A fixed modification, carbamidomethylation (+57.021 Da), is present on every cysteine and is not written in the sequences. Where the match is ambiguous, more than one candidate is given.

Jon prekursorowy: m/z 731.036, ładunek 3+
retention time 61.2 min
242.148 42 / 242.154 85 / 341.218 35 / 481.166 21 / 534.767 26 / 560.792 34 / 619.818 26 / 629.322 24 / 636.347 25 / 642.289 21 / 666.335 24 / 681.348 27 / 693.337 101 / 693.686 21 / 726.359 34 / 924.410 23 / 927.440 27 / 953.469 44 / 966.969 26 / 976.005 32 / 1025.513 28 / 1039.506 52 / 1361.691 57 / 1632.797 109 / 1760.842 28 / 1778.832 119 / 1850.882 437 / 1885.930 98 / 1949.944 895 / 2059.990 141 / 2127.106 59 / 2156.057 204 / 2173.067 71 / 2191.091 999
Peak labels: 636.347 -> y5, 953.469 -> y8 +SET, 1361.691 -> y12, 681.348 -> y12^2+, 1632.797 -> y15 +GDV, 1850.882 -> y17 +AM(ox), 1949.944 -> y18 +V, 1039.506 -> y19^2+ +Q, 693.337 -> y19^3+, 242.148 -> b2 +IQ, 341.218 -> b3 +V, 534.767 -> b10^2+, 619.818 -> b12^2+ +VA, 927.440 -> b18^2+, 966.969 -> y18-NH3^2+, 2059.990 -> y19-H2O, 2191.091 -> parent
Proposed peptide: IQVAM(ox)GDVTHVASETIQGYR
Match probability: 0.90
PTMs: oxidation on M5; Formula: C93H151N27O32S; Calculated mass: 2190.0739 Da; Explained intensity: 77%; Residues the ladder does not order: A4-M5, G6-V8, T9-H10, V11-A12, S13-T15, I16-G18, Y19-R20

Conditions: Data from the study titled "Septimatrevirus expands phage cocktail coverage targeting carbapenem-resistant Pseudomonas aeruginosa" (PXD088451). enzyme=trypsin. Analysis was carried out on timsTOF HT.